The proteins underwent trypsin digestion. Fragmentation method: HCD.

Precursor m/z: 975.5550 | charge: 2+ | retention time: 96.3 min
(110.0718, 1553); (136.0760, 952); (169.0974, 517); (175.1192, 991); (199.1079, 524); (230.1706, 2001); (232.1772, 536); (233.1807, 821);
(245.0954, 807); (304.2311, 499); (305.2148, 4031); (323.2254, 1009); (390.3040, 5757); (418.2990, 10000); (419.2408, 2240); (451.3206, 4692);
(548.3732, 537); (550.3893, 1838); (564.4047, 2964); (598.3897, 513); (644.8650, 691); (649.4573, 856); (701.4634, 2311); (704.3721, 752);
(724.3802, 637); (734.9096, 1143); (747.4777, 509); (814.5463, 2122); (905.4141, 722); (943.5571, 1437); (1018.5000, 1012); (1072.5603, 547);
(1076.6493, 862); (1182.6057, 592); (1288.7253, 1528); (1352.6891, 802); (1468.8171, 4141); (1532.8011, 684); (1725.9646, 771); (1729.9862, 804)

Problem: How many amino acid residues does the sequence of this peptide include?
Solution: Residue count: 11.

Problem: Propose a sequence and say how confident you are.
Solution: (tmtpro)-IPM(ox)PDFDLHLK(tmtpro)
Estimated probability: 0.99
Also possible: none found

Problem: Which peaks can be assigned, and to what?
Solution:
* 418.2990 = b1
* 390.3040 = a1
* 451.3206 = y1
* 1468.8171 = y10-CH4SO
* 305.2148 = intact tag
* 564.4047 = y2
* 701.4634 = y3
* 814.5463 = y4
* 110.0718 = imm(H)
* 1288.7253 = y8
* 943.5571 = p-CH4SO²⁺
* 1076.6493 = y6
* 245.0954 = internal PM(ox)
* 644.8650 = y8²⁺
* 1532.8011 = y10
* 1072.5603 = b7-CH4SO
* 598.3897 = b3-CH4SO

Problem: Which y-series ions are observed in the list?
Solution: y1, y2, y3, y4, y6, y8 and y10.

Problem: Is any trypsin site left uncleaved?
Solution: No missed cleavages.

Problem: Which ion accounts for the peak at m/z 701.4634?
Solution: m/z 701.4634 represents y3, namely the last 3 residues (HLK), charge 1+.